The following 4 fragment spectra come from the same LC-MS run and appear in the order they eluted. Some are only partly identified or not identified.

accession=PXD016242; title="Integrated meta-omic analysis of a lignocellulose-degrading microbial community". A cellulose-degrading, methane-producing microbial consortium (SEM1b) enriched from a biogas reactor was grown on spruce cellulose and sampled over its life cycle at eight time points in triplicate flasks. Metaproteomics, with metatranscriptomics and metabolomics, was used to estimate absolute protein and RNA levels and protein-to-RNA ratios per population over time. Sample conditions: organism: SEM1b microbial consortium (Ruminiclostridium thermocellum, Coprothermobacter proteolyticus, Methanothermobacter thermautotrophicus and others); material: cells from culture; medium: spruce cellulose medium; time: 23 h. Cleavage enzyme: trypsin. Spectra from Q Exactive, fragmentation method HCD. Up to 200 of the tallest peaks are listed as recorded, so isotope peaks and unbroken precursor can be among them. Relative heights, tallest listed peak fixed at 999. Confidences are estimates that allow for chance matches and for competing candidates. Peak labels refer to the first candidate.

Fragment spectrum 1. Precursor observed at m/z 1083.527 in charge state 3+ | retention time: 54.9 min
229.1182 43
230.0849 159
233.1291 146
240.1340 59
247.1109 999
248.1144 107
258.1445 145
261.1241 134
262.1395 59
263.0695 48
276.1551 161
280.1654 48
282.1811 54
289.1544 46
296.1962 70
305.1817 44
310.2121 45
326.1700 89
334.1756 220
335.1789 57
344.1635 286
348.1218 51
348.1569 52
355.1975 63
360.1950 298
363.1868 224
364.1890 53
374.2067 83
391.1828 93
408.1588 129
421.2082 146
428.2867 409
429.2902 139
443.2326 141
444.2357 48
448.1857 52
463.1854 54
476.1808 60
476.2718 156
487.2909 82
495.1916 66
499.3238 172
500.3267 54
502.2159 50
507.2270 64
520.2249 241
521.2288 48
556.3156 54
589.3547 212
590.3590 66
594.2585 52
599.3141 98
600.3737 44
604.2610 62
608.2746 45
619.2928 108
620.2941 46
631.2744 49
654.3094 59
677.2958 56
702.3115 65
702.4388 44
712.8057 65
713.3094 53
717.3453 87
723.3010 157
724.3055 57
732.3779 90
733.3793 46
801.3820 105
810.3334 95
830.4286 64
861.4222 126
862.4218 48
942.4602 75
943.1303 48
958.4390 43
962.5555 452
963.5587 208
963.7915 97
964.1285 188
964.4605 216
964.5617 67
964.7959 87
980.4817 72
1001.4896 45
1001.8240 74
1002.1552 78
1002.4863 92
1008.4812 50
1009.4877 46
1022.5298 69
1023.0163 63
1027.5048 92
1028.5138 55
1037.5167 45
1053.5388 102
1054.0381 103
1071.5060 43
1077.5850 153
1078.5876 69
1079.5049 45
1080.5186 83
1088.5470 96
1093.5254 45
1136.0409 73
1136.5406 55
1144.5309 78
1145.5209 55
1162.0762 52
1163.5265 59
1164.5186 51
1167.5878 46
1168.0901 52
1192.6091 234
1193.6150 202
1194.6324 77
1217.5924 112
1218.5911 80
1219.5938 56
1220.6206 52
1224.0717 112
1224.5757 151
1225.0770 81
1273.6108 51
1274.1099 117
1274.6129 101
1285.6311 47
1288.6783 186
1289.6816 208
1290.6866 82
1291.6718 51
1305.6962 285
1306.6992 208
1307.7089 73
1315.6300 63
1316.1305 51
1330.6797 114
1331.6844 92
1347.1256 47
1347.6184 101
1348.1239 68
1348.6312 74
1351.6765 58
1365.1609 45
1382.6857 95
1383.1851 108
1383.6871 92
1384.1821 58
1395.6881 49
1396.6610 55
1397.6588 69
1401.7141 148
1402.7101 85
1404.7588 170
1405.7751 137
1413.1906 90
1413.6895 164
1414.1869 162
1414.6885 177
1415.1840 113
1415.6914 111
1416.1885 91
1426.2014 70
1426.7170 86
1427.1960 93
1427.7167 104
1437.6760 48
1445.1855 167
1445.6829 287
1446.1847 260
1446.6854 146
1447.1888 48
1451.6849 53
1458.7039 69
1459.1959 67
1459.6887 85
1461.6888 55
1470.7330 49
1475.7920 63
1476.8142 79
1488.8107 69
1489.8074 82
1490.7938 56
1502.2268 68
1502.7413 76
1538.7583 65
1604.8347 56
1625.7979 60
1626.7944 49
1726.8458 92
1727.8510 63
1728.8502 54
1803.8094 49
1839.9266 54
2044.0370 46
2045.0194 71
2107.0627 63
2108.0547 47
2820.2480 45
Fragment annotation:
- 262.1395: y2
- 334.1756: b3
- 335.1789: b3+i
- 363.1868: y3
- 364.1890: internal YIS
- 374.2067: internal PYI
- 421.2082: b4
- 476.2718: y4
- 487.2909: internal PYIL
- 589.3547: y5
- 590.3590: y5+i
- 600.3737: internal PYILI
- 702.4388: y6
- 962.5555: y8
- 963.5587: y8+i
- 1077.5850: y9
- 1078.5876: y9+i
- 1192.6091: y10
- 1193.6150: y10+i
- 1305.6962: y11
- 1306.6992: y11+i
- 1307.7089: y11+2i
- 1404.7588: y12
- 1475.7920: y13
- 1604.8347: y14
Possible sequences:
- GYISHYMVTDSEKMEAVIDDPYILITDK with an M+2 precursor	90%

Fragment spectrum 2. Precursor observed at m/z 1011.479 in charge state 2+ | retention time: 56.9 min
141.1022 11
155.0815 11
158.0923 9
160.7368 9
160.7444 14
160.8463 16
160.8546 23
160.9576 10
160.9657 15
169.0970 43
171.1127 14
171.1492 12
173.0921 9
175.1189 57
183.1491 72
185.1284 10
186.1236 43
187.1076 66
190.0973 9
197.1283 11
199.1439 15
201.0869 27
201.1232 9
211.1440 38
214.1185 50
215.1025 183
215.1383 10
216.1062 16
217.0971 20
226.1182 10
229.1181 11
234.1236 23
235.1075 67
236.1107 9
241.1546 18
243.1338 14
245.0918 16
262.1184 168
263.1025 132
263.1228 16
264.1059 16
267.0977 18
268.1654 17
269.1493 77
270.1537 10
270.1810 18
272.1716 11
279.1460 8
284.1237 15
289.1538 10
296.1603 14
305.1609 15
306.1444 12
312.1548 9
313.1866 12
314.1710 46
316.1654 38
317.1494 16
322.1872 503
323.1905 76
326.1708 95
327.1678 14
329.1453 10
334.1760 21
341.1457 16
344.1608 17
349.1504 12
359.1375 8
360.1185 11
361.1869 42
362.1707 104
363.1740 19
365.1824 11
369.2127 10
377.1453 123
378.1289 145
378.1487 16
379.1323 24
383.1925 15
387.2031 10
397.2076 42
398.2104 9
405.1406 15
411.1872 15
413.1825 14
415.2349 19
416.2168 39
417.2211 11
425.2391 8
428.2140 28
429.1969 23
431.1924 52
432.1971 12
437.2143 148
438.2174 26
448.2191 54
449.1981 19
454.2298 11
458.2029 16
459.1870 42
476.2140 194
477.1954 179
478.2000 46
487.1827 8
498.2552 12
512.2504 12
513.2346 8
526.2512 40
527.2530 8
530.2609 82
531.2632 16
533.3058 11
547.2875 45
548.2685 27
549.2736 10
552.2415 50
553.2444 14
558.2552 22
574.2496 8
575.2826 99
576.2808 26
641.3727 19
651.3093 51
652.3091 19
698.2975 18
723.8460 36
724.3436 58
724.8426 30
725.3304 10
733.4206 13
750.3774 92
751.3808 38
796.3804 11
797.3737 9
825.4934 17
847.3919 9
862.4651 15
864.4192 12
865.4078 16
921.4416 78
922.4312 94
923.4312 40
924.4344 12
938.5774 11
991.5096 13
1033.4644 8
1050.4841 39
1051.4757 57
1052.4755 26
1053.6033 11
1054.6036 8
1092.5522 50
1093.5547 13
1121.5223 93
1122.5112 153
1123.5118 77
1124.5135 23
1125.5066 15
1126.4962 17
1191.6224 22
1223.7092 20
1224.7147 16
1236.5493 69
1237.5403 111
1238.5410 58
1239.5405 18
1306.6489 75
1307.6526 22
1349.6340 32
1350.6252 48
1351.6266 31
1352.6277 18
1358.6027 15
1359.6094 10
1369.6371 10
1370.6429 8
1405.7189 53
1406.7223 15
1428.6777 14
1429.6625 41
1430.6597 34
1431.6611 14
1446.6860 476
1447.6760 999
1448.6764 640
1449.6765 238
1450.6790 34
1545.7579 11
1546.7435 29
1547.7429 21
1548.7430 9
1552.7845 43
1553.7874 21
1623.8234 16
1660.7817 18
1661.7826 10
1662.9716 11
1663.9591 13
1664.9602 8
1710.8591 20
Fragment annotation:
- 158.0923: y1-NH3
- 171.1492: internal VV-CO
- 173.0921: internal AE-CO
- 175.1189: y1
- 183.1491: internal PL-CO
- 186.1236: internal NV-CO
- 187.1076: a2
- 197.1283: internal VP
- 199.1439: internal VV
- 201.0869: internal AE
- 201.1232: internal LD-CO
- 211.1440: internal PL
- 214.1185: internal NV
- 215.1025: b2
- 216.1062: b2+i
- 229.1181: internal LD
- 234.1236: internal FN-CO
- 235.1075: internal DF-CO
- 236.1107: internal DF-CO+i
- 262.1184: internal FN
- 263.1025: internal DF
- 263.1228: internal FN+i
- 264.1059: internal DF+i
- 305.1609: y2-NH3
- 314.1710: internal N[Deamidated]VV
- 322.1872: y2
- 323.1905: y2+i
- 326.1708: internal PLD
- 334.1760: a3
- 344.1608: b3-H2O
- 361.1869: internal FNV
- 362.1707: b3
- 363.1740: b3+i
- 377.1453: internal DFN
- 378.1289: internal DDF
- 378.1487: internal DFN+i
- 379.1323: internal DDF+i
- 397.2076: internal PLDA
- 398.2104: internal PLDA+i
- 425.2391: internal VPLD
- 429.1969: internal LDAE
- 437.2143: y3
- 438.2174: y3+i
- 448.2191: a4
- 458.2029: b4-H2O
- 459.1870: b4-NH3
- 476.2140: b4
- 477.1954: internal VDDF
- 478.2000: internal VDDF+i
- 526.2512: internal PLDAE
- 527.2530: internal PLDAE+i
- 547.2875: a5
- 552.2415: y4
- 553.2444: y4+i
- 558.2552: b5-NH3
- 575.2826: b5
- 576.2808: b5+i
- 651.3093: y5
- 652.3091: y5+i
- 724.3436: y13²⁺
- 724.8426: y13²⁺+i
- 750.3774: y6
- 751.3808: y6+i
- 847.3919: y7-H2O
- 865.4078: y7
- 922.4312: y8
- 923.4312: y8+i
- 924.4344: y8+2i
- 1033.4644: y9-H2O
- 1051.4757: y9
- 1052.4755: y9+i
- 1122.5112: y10
- 1123.5118: y10+i
- 1124.5135: y10+2i
- 1237.5403: y11
- 1238.5410: y11+i
- 1239.5405: y11+2i
- 1350.6252: y12
- 1351.6266: y12+i
- 1352.6277: y12+2i
- 1429.6625: y13-H2O
- 1430.6597: y13-H2O+i
- 1431.6611: y13-H2O+2i
- 1447.6760: y13
- 1448.6764: y13+i
- 1449.6765: y13+2i
- 1450.6790: y13+3i
- 1546.7435: y14
- 1547.7429: y14+i
- 1548.7430: y14+2i
- 1660.7817: y15
- 1661.7826: y15+i
Possible sequences:
- VDFNVPLDAEGN[Deamidated]VVDDFR	98%

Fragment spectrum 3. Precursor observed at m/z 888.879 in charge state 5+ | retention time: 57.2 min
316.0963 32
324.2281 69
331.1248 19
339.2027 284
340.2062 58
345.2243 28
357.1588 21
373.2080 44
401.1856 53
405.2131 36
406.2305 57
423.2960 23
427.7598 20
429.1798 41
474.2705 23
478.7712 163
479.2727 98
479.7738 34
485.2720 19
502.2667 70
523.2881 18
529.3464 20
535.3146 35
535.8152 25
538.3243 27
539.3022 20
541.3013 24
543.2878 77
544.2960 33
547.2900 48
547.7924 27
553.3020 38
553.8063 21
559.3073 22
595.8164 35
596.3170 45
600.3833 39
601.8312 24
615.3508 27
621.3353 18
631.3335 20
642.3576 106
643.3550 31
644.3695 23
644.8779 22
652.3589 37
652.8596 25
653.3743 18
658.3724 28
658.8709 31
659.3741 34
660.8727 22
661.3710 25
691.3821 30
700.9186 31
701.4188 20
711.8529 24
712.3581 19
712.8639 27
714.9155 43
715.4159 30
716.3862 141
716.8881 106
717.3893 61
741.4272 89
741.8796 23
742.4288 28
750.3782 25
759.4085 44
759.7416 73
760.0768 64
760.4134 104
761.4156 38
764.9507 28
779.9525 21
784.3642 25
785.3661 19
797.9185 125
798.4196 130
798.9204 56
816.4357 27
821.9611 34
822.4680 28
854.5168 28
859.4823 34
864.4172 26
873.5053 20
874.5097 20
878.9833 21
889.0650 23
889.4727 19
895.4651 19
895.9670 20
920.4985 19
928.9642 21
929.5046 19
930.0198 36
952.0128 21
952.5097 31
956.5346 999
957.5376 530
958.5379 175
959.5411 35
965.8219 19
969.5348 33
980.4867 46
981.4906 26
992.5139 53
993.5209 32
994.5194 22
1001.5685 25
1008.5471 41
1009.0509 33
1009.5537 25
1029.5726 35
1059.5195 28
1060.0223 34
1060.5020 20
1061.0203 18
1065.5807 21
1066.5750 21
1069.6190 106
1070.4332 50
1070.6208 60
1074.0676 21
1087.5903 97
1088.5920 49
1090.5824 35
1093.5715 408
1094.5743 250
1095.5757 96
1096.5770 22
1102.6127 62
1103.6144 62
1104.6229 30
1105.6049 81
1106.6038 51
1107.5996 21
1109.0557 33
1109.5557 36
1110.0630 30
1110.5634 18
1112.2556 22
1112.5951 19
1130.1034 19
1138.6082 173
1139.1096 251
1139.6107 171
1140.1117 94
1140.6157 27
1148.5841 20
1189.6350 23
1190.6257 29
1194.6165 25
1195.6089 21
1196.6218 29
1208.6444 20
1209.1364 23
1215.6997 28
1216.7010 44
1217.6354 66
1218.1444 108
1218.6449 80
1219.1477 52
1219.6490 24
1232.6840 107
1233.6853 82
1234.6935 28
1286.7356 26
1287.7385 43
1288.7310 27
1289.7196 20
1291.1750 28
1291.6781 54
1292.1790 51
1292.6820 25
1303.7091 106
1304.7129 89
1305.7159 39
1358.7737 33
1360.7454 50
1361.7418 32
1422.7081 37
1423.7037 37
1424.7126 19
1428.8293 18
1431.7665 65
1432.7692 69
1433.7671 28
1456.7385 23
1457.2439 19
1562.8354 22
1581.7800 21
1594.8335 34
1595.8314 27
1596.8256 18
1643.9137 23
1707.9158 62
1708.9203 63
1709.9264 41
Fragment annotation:
- 406.2305: y4
- 427.7598: y8²⁺
- 485.2720: y9²⁺
- 543.2878: y5
- 544.2960: y5+i
- 553.3020: b10²⁺
- 553.8063: b10²⁺+i
- 601.8312: b11²⁺
- 621.3353: b6
- 642.3576: y6
- 643.3550: y6+i
- 658.3724: b12²⁺
- 658.8709: b12²⁺+i
- 659.3741: b12²⁺+2i
- 714.9155: b13²⁺
- 715.4159: b13²⁺+i
- 741.4272: y7
- 742.4288: y7+i
- 750.3782: b7
- 759.4085: y20³⁺
- 759.7416: y20³⁺+i
- 760.0768: y20³⁺+2i
- 760.4134: y20³⁺+3i
- 821.9611: b15²⁺
- 822.4680: b15²⁺+i
- 854.5168: y8
- 864.4172: b8
- 878.9833: b16²⁺
- 895.4651: y16²⁺
- 895.9670: y16²⁺+i
- 920.4985: b17-H2O²⁺
- 929.5046: b17²⁺
- 952.0128: y17²⁺
- 952.5097: y9-NH3
- 969.5348: y9
- 992.5139: b9
- 993.5209: b9+i
- 994.5194: b9+2i
- 1008.5471: y18²⁺
- 1009.0509: y18²⁺+i
- 1009.5537: y18²⁺+2i
- 1087.5903: b10-H2O
- 1088.5920: b10-H2O+i
- 1105.6049: b10
- 1106.6038: b10+i
- 1107.5996: b10+2i
- 1130.1034: y20-NH3²⁺
- 1138.6082: y20²⁺
- 1139.1096: y20²⁺+i
- 1139.6107: y20²⁺+2i
- 1140.1117: y20²⁺+3i
- 1208.6444: y22-H2O²⁺
- 1209.1364: y22-H2O²⁺+i
- 1217.6354: y22²⁺
- 1218.1444: y22²⁺+i
- 1218.6449: y22²⁺+2i
- 1219.1477: y22²⁺+3i
- 1291.1750: y23²⁺
- 1291.6781: y23²⁺+i
- 1292.1790: y23²⁺+2i
- 1292.6820: y23²⁺+3i
- 1428.8293: b13
Possible sequences:
- VAEIAHENKIPLIVDNTFGTPYLIRPFEYGADIVVHSATK with an M+2 precursor	85%
- VAEIAHENKIPLIVDN[Deamidated]TFGTPYLIRPFEYGADIVVHSATK with an M+1 precursor	5%

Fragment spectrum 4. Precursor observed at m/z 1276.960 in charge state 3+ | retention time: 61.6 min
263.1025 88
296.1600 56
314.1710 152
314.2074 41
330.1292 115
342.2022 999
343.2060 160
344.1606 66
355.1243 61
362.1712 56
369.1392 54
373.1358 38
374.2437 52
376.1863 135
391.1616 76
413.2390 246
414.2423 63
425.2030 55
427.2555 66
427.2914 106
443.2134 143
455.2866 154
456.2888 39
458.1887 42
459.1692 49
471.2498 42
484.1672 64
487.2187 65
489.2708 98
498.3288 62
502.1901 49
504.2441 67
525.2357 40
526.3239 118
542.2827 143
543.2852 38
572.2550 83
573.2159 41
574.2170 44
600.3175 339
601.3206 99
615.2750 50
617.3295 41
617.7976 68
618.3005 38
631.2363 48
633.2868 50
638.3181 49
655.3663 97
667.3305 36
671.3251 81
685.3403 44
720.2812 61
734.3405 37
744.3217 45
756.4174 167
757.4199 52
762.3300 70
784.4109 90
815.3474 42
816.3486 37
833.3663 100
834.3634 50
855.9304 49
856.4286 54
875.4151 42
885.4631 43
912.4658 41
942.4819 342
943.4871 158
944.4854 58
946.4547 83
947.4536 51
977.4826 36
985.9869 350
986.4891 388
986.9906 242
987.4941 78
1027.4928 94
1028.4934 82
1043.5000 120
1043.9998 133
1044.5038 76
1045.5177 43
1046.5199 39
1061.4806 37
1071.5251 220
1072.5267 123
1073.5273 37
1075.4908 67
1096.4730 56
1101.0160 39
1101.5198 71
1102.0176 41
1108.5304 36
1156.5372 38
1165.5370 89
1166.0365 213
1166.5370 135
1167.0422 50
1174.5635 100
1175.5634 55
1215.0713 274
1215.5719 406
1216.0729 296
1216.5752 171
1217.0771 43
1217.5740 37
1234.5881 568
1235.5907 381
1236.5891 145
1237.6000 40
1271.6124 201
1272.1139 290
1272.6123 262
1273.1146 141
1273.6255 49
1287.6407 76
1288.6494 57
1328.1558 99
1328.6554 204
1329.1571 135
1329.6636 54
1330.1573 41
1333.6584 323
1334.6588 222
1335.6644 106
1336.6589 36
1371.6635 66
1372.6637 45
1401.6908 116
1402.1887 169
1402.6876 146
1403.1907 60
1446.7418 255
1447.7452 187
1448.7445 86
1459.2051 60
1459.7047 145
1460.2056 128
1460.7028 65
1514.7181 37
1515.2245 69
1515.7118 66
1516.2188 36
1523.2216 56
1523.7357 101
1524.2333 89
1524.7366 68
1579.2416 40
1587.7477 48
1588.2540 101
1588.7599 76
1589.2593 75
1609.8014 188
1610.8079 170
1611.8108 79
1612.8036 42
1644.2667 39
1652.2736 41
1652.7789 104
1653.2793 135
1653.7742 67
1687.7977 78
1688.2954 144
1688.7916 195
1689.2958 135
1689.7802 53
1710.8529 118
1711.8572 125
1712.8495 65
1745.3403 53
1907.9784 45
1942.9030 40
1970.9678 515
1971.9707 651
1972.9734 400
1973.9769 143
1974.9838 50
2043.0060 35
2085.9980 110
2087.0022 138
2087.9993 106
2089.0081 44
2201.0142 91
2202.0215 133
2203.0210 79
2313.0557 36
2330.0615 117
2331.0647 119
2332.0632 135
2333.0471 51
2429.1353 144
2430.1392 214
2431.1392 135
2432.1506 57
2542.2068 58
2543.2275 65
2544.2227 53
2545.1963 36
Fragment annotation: -
Possible sequences: none found